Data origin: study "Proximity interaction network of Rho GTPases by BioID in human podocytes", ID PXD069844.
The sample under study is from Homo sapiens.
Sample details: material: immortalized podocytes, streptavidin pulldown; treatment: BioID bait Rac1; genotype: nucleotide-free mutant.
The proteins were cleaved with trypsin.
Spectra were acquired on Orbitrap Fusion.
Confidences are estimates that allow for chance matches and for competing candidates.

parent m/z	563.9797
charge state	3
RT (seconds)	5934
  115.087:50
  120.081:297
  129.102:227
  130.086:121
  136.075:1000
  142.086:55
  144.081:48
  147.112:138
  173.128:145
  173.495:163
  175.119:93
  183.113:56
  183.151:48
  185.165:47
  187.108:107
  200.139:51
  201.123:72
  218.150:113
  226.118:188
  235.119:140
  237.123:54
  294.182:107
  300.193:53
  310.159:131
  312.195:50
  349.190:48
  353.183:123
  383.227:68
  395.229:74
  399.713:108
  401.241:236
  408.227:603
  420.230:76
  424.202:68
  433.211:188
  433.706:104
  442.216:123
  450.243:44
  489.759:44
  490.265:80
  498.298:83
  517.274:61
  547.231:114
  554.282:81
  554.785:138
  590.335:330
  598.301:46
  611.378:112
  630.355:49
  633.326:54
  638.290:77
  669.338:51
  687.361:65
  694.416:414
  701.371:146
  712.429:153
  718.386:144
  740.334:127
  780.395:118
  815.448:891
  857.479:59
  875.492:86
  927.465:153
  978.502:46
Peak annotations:
y1 +K 147.11
y2 +A 218.15
y3 +M 349.19
y4 +A 420.23
y6 +GL 590.34
y7 +Q 718.39
y8 +P 815.45
y8++ 408.23
y9 +Y 978.50
y9++ 489.76
b2 +K[+58.0055]L 300.19
b3 +T 401.24
b3++ 201.12
b4 +P 498.30
b5 +I 611.38
b6 +T 712.43
b7 +Y 875.49
y1-H2O 129.10
y1-NH3 130.09
y2-H2O 200.14
y7-NH3 701.37
y8-NH3++ 399.71
y13-NH3++ 687.36
b2-NH3++ 142.09
b3-H2O 383.23
b6-H2O 694.42
b7-H2O 857.48
internal PQ 226.12
internal LTP-H2O 294.18
internal LTP 312.20
internal PQGLAM 598.30
imm(Y) 136.08
Sequence: K[+58.0055]LTPITYPQGLAMAK
Confidence: medium
Measured neutral mass: 1688.917 Da